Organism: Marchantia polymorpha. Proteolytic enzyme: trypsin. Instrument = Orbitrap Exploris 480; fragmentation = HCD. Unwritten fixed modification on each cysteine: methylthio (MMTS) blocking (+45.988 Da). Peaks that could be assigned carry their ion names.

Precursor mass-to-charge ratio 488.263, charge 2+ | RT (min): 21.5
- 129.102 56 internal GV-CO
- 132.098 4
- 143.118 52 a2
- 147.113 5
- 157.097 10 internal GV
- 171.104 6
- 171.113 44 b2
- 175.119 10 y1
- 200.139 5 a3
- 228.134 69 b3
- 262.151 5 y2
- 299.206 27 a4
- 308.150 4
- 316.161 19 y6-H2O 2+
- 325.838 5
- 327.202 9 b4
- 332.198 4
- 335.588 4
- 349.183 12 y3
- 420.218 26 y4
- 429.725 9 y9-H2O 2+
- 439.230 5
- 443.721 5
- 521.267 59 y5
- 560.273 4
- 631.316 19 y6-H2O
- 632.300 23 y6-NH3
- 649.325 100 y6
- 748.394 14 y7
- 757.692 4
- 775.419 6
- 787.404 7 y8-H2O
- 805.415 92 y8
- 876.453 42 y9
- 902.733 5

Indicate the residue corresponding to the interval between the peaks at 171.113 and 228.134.
For a gap of 57.021, the match is glycine (G), with residue mass 57.021.

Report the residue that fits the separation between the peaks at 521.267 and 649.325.
The gap comes to 128.058. The residue that fits is glutamine (Q), residue mass 128.059.

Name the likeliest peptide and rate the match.
VAGVQTASSR (99%)

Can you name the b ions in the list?
b2, b3 and b4.